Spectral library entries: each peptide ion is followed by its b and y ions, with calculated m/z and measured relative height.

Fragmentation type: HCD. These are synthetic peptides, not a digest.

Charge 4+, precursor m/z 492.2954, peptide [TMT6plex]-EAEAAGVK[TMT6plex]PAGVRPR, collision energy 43
175.119 = 15 = y1
214.640 = 1 = y3 2+
264.174 = 2 = y4 2+
272.172 = 23 = y2
292.685 = 3 = y5 2+
328.204 = 2 = y6 2+
359.213 = 34 = b1
370.575 = 6 = y8 3+
376.730 = 30 = y7 2+
422.605 = 5 = y10 3+
428.273 = 5 = y3
430.250 = 50 = b2
446.284 = 5 = y11 3+
469.963 = 6 = y12 3+
512.977 = 2 = y13 3+
527.341 = 2 = y4
536.656 = 5 = y14 3+
555.359 = 21 = y8 2+
559.292 = 100 = b3
565.670 = 1 = b13 3+
584.363 = 7 = y5
598.021 = 2 = b14 3+
604.893 = 2 = y9 2+
607.861 = 16 = b8 2+
630.330 = 63 = b4
633.404 = 13 = y10 2+
655.400 = 7 = y6
668.922 = 10 = y11 2+
691.906 = 2 = b10 2+
701.367 = 18 = b5
704.441 = 7 = y12 2+
720.417 = 2 = b11 2+
752.453 = 34 = y7
758.388 = 45 = b6
768.962 = 3 = y13 2+
769.951 = 1 = b12 2+
804.481 = 5 = y14 2+
857.457 = 9 = b7
1109.710 = 2 = y8

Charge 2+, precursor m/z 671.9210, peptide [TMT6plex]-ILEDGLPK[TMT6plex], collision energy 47
343.254 = 74 = b1
376.276 = 27 = y1
456.338 = 22 = b2
473.328 = 100 = y2
585.381 = 10 = b3
643.434 = 8 = y4
700.408 = 29 = b4
757.429 = 22 = b5
870.513 = 4 = b6
887.504 = 1 = y6
1000.588 = 1 = y7

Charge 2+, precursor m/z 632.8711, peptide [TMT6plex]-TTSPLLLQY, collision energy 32
182.081 = 4 = y1
310.140 = 9 = y2
331.218 = 1 = b1
423.224 = 2 = y3
432.266 = 2 = b2
519.298 = 15 = b3
729.434 = 93 = b5
842.518 = 100 = b6
955.603 = 34 = b7
1083.661 = 2 = b8

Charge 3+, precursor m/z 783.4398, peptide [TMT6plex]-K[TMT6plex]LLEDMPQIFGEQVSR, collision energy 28
175.119 = 4 = y1
262.151 = 3 = y2
294.218 = 3 = b1 2+
350.760 = 6 = b2 2+
361.219 = 2 = y3
407.302 = 12 = b3 2+
411.709 = 1 = y7 2+
471.823 = 13 = b4 2+
489.278 = 6 = y4
529.337 = 100 = b5 2+
580.807 = 30 = y10 2+
587.428 = 1 = b1
594.857 = 64 = b6 2+
618.321 = 2 = y5
643.383 = 8 = b7 2+
646.327 = 2 = y11 2+
675.342 = 15 = y6
707.412 = 36 = b8 2+
763.954 = 32 = b9 2+
813.596 = 2 = b3
822.410 = 27 = y7
837.489 = 9 = b10 2+
865.999 = 2 = b11 2+
930.521 = 4 = b12 2+
935.495 = 11 = y8
942.639 = 1 = b4
994.550 = 2 = b13 2+
1044.084 = 2 = b14 2+
1057.666 = 7 = b5
1063.553 = 4 = y9
1087.600 = 2 = b15 2+
1160.606 = 22 = y10
1188.706 = 11 = b6
1291.646 = 15 = y11
1406.673 = 2 = y12

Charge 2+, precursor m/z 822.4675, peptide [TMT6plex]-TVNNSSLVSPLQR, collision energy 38
175.119 = 90 = y1
303.178 = 14 = y2
331.218 = 100 = b1
416.262 = 3 = y3
430.286 = 48 = b2
513.314 = 44 = y4
544.329 = 32 = b3
600.346 = 36 = y5
658.372 = 27 = b4
699.415 = 14 = y6
745.404 = 22 = b5
812.499 = 12 = y7
832.436 = 52 = b6
899.531 = 21 = y8
945.520 = 51 = b7
986.563 = 21 = y9
1044.589 = 38 = b8
1100.606 = 15 = y10
1131.621 = 24 = b9
1214.649 = 28 = y11
1313.717 = 18 = y12
1341.758 = 2 = b11
1469.816 = 9 = b12

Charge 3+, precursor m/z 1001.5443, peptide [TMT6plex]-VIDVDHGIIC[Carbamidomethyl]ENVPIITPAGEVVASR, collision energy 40
175.119 = 8 = y1
262.151 = 2 = y2
329.239 = 10 = b1
333.188 = 3 = y3
432.257 = 4 = y4
442.323 = 5 = b2
443.243 = 1 = y9 2+
454.756 = 37 = b6 2+
483.266 = 100 = b7 2+
531.325 = 9 = y5
539.808 = 24 = b8 2+
557.350 = 30 = b3
596.350 = 10 = b9 2+
656.418 = 8 = b4
676.366 = 3 = b10 2+
717.389 = 4 = y7
740.887 = 4 = b11 2+
771.445 = 61 = b5
788.426 = 3 = y8
797.908 = 7 = b12 2+
847.443 = 1 = b13 2+
885.479 = 24 = y9
908.504 = 9 = b6
965.525 = 15 = b7
986.527 = 11 = y10
1078.609 = 10 = b8
1099.611 = 11 = y11
1191.693 = 4 = b9
1212.695 = 4 = y12
1309.747 = 54 = y13
1408.816 = 3 = y14
1522.859 = 3 = y15
1594.810 = 2 = b12
1651.901 = 1 = y16
1811.932 = 1 = y17